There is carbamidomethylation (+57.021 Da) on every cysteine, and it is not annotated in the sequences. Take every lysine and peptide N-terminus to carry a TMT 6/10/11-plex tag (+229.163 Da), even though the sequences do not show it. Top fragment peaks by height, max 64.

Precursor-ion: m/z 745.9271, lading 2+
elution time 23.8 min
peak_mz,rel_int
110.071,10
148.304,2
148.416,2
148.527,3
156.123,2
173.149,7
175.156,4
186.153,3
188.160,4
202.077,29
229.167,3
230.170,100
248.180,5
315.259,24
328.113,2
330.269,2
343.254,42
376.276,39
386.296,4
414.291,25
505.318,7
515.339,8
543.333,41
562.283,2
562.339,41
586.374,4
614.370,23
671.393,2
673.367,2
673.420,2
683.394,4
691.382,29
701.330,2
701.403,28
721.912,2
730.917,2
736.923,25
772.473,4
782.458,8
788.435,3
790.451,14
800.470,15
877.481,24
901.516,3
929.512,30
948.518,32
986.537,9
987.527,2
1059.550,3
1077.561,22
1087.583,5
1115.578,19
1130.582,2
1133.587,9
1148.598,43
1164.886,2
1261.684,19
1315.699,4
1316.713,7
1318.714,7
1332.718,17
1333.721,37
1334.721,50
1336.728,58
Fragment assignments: 230.170 = whole tag | 1148.598 = y9 | 343.254 = b1 | 562.339 = y3 | 543.333 = b3 | 376.276 = y1 | 948.518 = y7 | 929.512 = b7 | 691.382 = y4 | 701.403 = b5 | 736.923 = precursor-18^2+ | 414.291 = b2 | 315.259 = a1 | 877.481 = y6 | 614.370 = b4 | 1077.561 = y8 | 1115.578 = b9 | 800.470 = b6 | 790.451 = y5 | 986.537 = b8 | 515.339 = a3 | 782.458 = b6-18 | 505.318 = y2 | 1087.583 = a9 | 772.473 = a6 | 386.296 = a2 | 683.394 = b5-18 | 586.374 = a4 | 1059.550 = y8-18 | 901.516 = a7 | 673.367 = y4-18 | 1130.582 = y9-18
Interpretation: LAEASVEGEK - very strong
Modifications: only the fixed ones
Chemical formula: C59[13C]8H113N13[15N]2O22
Mass error: +0.2 ppm
Backbone bonds with an ion: 9 of 9
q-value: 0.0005
Observed mass: 1489.840 Da
Order not fixed by the main ion series: none

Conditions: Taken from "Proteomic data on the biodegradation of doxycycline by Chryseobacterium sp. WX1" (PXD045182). Species sampled: Chryseobacterium sp. P567. Recorded for this sample: strain: WX1; material: cells; time: 24 h; medium: doxycycline degradation medium. The proteins had been digested by trypsin. MS/MS on Orbitrap Exploris 480, fragmentation by HCD.